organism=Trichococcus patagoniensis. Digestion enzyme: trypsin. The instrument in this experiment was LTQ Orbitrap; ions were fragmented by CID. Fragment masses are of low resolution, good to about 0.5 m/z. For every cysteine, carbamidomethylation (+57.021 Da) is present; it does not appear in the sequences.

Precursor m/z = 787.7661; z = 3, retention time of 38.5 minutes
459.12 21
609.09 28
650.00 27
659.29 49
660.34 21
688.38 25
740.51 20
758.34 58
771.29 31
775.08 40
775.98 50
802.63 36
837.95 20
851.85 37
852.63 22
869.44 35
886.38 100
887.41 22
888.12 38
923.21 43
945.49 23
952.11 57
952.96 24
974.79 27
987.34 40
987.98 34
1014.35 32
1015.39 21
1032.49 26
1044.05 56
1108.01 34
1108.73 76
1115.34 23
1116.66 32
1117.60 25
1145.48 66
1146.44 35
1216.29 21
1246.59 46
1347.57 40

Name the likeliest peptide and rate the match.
{"IGEDGRLFGSITTKQVAEALQK": "99%"}

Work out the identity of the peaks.
459.12 = y4, 609.09 = y11++, 650.00 = y18+++, 659.29 = y6, 660.34 = y6 13C, 688.38 = y19+++, 758.34 = y7, 802.63 = b15++, 851.85 = b16++, 886.38 = y8, 945.49 = y17++ or b9, 952.11 = b18++, 987.34 = b19++, 1014.35 = y9 or b10-H2O, 1032.49 = b10, 1044.05 = b20++, 1108.01 = b21++, 1145.48 = b11, 1146.44 = b11 13C, 1246.59 = b12, 1347.57 = b13

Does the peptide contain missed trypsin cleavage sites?
2; cleavage was missed after R6 and K14.